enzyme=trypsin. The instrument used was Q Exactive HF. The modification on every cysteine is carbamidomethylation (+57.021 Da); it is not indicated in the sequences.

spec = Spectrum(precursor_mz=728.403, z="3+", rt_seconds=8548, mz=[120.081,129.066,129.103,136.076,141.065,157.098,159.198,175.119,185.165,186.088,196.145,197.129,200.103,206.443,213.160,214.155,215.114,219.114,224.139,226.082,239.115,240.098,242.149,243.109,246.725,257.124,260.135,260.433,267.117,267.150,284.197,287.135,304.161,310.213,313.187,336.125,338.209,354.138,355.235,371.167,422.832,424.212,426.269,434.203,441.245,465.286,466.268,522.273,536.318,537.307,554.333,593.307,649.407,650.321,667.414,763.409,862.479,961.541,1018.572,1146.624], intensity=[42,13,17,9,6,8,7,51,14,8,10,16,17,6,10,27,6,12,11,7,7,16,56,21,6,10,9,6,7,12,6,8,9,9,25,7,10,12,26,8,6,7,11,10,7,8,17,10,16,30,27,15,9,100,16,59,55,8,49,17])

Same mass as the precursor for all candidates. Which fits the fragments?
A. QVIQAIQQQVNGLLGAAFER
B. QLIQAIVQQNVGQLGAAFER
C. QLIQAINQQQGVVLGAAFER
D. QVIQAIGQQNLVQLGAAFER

The answer is QLIQAINQQQGVVLGAAFER, option C. b and y ions matched: 7 for A, 10 for B, 14 for C and 6 for D.

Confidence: 0.99
Assignments: immonium F at 120.08; int GA at 129.07; int GV-CO at 129.10; int GV at 157.10; y1 at 175.12; int VL-CO at 185.17; int QG at 186.09; int QA at 200.10; int VL at 213.16; a2 at 214.16; int NQ-CO at 215.11; int AF at 219.11; b2-H2O at 224.14; b2 at 242.15; int NQ at 243.11; int QQ at 257.12; y2-NH3 at 287.14; y2 at 304.16; int IQA at 313.19; b3-NH3 at 338.21; b3 at 355.24; int NQQ at 371.17; int LIQA at 426.27; y3-NH3 at 434.20; b4-H2O at 465.29; b4-NH3 at 466.27; y4 at 522.27; b5-H2O at 536.32; b5-NH3 at 537.31; b5 at 554.33; y5 at 593.31; b6-H2O at 649.41; y6 at 650.32; b6 at 667.41; y7 at 763.41; y8 at 862.48; y9 at 961.54; y10 at 1018.57; y11 at 1146.62